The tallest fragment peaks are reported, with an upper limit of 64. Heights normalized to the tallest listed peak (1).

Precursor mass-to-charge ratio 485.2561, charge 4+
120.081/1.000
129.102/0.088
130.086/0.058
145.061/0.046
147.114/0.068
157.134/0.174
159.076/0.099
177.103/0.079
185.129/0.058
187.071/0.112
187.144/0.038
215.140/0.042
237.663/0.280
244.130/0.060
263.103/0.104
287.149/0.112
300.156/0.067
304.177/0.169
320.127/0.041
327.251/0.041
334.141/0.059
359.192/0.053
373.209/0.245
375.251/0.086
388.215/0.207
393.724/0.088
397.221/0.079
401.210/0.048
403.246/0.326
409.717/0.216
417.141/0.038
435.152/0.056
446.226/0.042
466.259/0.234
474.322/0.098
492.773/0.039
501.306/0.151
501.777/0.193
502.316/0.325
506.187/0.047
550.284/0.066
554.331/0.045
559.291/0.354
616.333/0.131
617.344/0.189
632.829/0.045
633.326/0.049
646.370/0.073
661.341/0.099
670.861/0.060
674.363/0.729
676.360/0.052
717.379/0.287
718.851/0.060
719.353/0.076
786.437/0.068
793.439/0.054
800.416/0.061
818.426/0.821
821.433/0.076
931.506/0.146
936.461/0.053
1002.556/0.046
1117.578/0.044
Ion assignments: 120.081: F immonium, 129.102: y1-H2O, 130.086: y1-NH3, 147.114: y1, 157.134: int AI-CO, 159.076: int DA-CO, 185.129: int AI, 187.071: int DA, 187.144: int IT-CO, 215.140: int IT, 244.130: int DK, 263.103: int FD, 287.149: b2-NH3, 300.156: y5-NH3++, 304.177: b2, 320.127: int N[Deamidated]GF, 334.141: int FDA, 359.192: y6++, 373.209: y3, 375.251: a3, 401.210: y7-NH3++, 403.246: b3, 409.717: y7++, 435.152: int N[Deamidated]GFD, 446.226: int TTDK, 466.259: y8++, 474.322: a4, 492.773: y9-H2O++, 501.306: y4, 501.777: y9++, 502.316: b4, 550.284: y10-H2O++, 559.291: y10++, 616.333: y5, 617.344: b5, 632.829: y11++, 633.326: y11++ isotope, 646.370: a6, 661.341: y12++, 674.363: b6, 717.379: y6, 718.851: y13++, 719.353: b13++, 793.439: a7, 800.416: y7-H2O, 818.426: y7, 821.433: b7, 931.506: y8, 936.461: b8, 1002.556: y9, 1117.578: y10
Interpretation: FRVVN[Deamidated]GFDAITTDKPEK 99%
Mods: deamidation on N5; Chemical formula: C87H136N22O28; Theoretical neutral mass: 1936.9894 Da; Mass error: +3.0 ppm; Matched intensity: 88%; Backbone bonds with an ion: 14 of 16; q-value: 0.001; Measured neutral mass: 1936.995 Da; Stretches of unproven order: F1-R2, P15-E16

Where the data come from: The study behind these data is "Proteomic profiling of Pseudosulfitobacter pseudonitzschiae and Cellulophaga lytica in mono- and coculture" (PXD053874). Species listed for the study: Cellulophaga lytica and Pseudosulfitobacter pseudonitzschiae. The sample: material: cells from agar colonies; medium: RMAR agar (1.2% agar). The peptides come from proteins digested with trypsin. Instrument: Orbitrap Exploris 480, HCD.